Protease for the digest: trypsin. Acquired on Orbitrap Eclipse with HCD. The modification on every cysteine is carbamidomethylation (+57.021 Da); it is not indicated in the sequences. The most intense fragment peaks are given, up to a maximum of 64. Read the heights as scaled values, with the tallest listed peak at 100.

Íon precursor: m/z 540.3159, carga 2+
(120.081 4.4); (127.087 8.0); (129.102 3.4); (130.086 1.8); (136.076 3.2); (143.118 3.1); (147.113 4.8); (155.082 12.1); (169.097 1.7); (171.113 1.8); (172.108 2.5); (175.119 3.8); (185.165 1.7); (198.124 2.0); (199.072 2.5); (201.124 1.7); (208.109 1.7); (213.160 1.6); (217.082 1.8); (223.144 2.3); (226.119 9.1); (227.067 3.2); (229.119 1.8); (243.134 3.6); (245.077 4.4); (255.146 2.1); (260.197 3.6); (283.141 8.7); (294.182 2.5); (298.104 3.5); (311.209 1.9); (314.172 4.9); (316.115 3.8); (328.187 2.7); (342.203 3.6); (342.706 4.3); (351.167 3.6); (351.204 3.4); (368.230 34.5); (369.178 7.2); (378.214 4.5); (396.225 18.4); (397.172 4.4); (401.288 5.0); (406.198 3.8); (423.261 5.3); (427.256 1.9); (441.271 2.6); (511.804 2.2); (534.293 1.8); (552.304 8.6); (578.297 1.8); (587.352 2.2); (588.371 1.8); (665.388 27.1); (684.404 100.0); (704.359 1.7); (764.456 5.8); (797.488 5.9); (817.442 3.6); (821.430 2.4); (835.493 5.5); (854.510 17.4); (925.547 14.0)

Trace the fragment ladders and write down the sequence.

With a charge of 2+, the precursor at m/z 540.3159 amounts to 1078.617 Da as a neutral molecule.

y ions read from the C-terminal end; the starting point is water plus a proton (19.018):
y1 175.119: +156.101 = R
y3 401.288: +226.169 = a gap consistent with L/I + L/I
y? 587.352: +186.064 = a gap that could be W, or A + D, or E + G
y? 684.404: +97.052 = P
y? 797.488: +113.084 = L/I
y? 854.510: +57.022 = G
y? 925.547: +71.037 = A
Intact peptide (MH+) less the final y ion: 154.08 = a gap that could be G + P

Starting from a proton (1.007), the b series reads from the N-terminus:
b2 155.082: +154.075 = a gap that could be G + P
b3 226.119: +71.037 = A
b4 283.141: +57.022 = G
b5 396.225: +113.084 = L/I

From these steps alone: [154.075 Da]AGLP[186.064 Da][226.169 Da]R. Any L could be I.

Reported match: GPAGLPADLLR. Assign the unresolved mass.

The gap of 154.075 is GP, calculated 154.074.
The gap of 186.064 is AD, calculated 186.064.
The gap of 226.169 is LL, calculated 226.168.
Calculated mass 1078.613 Da; observed 1078.617 Da.

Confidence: confident, 99%
Matched peaks:
a2: 127.087
internal-GL-CO: 143.118
b2: 155.082
internal-PA: 169.097
internal-GL: 171.113
y1: 175.119
a3: 198.124
internal-DL-CO: 201.124
b3-H2O: 208.109
b3: 226.119
internal-DL: 229.119
a4: 255.146
b4: 283.141
y5++: 294.182
internal-DLL: 342.203
y6++: 342.706
a5: 368.230
b5-H2O: 378.214
b5: 396.225
y3: 401.288
y10++: 511.804
y5: 587.352
y6: 684.404
y7: 797.488
y8: 854.510
y9: 925.547
Probably co-isolated: EDAVLEYLK, charge 2, m/z 540.29; its peaks: y1 147.113, b2 245.077, y2 260.197, b3 316.115, y3 423.261, y4 552.304, y5 665.388, y6 764.456, y7 835.493